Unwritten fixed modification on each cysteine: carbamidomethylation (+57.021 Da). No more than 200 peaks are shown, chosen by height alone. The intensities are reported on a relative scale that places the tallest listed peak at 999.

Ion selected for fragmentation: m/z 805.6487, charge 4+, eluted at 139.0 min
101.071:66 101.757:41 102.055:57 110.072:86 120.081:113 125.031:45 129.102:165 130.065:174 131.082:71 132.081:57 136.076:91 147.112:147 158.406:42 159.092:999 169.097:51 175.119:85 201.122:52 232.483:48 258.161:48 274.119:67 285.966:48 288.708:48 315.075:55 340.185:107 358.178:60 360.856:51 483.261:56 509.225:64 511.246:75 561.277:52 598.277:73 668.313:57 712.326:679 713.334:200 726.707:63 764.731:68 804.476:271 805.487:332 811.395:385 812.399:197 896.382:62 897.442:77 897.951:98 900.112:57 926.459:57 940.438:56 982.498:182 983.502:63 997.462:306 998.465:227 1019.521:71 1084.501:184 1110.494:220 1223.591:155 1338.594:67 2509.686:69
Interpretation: SADLEHDQTLLDKLVDGLATSWVNSSNYK [0.90]
Modified residues: none
Elemental formula: C140H219N37O50
Monoisotopic mass: 3218.5732 Da
Precursor mass error: -2.3 ppm
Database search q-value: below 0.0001
Residues the ladder does not order: S1-Q8, T9-L10, K13-D16, G17-L18, A19-T20, S26-Y28
Peak annotations: 147.112 is y1; 511.246 is y4; 598.277 is y5; 712.326 is y6; 811.395 is y7; 997.462 is y8; 1084.501 is y9; 896.382 is b8; 1110.494 is b10; 1223.591 is b11; 1338.594 is b12; 897.442 is b16^2; 982.498 is b18^2; 129.102 is y1-H2O; 131.082 is a2; 274.119 is internal SW; 101.071 is Imm-Q; 102.055 is Imm-E; 110.072 is Imm-H; 136.076 is Imm-Y; 159.092 is Imm-W; 713.334 is y6 isotope; 812.399 is y7 isotope; 897.951 is b16^2 isotope; 998.465 is y8 isotope

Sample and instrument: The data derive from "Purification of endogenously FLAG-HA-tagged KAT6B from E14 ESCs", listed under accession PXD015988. Sample origin: Mus musculus. Proteins were cut into peptides with trypsin. Fragmentation was carried out by HCD, with Orbitrap Fusion Lumos as the instrument.